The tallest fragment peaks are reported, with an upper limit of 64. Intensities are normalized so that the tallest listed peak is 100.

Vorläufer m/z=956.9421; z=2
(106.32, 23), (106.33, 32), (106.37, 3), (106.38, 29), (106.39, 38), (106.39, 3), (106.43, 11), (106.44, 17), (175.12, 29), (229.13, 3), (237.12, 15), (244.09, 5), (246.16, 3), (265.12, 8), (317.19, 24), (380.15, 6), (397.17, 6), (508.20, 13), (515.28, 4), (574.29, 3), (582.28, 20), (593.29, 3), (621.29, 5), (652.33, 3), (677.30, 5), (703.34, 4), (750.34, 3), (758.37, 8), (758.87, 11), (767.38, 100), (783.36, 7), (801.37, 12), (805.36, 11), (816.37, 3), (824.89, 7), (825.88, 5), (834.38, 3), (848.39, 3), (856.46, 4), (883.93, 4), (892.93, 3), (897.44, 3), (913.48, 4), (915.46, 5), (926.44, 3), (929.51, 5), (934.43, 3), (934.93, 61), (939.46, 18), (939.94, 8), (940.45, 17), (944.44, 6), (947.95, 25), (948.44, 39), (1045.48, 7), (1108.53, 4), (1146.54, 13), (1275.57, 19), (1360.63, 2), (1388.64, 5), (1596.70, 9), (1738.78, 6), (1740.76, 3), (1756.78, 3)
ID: TYDQIETTRQCQEAAR 99%
Mods: none
Chemical formula: C77H125N25O30S
Intensity explained: 55%
Bonds covered: 11 of 15
Source protein: Aminoglycoside phosphotransferase domain-containing protein (Amuc_0030, B2UL88)
Organism: Akkermansia muciniphila
Neutral mass: 1911.870 Da
Peak identities: [(767.38, "y13^2+"), (948.44, "precursor-17^2+"), (175.12, "y1"), (947.95, "precursor-18^2+"), (317.19, "y3"), (582.28, "y10^2+"), (1275.57, "y11-17"), (237.12, "a2"), (508.20, "b4"), (1146.54, "y10-17"), (758.87, "y13-17^2+"), (805.36, "y7"), (1596.70, "b13"), (265.12, "b2"), (758.37, "y13-18^2+"), (1045.48, "y9-17"), (824.89, "y14^2+"), (380.15, "b3"), (944.44, "y8-17"), (1738.78, "b15"), (621.29, "b5"), (677.30, "y6"), (244.09, "internal DQ"), (1108.53, "b9"), (703.34, "y12^2+"), (816.37, "y14-17^2+"), (574.29, "y5"), (246.16, "y2"), (593.29, "a5"), (229.13, "y2-17"), (834.38, "b14^2+")]

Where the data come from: The sample derives from Akkermansia muciniphila ATCC BAA-835. Experimental condition: strain: MucT (ATCC BAA-835); material: cells; medium: basal medium; treatment: vehicle control; time: 12 h. The protease here was trypsin. Instrument = Orbitrap Exploris 480; fragmentation = HCD.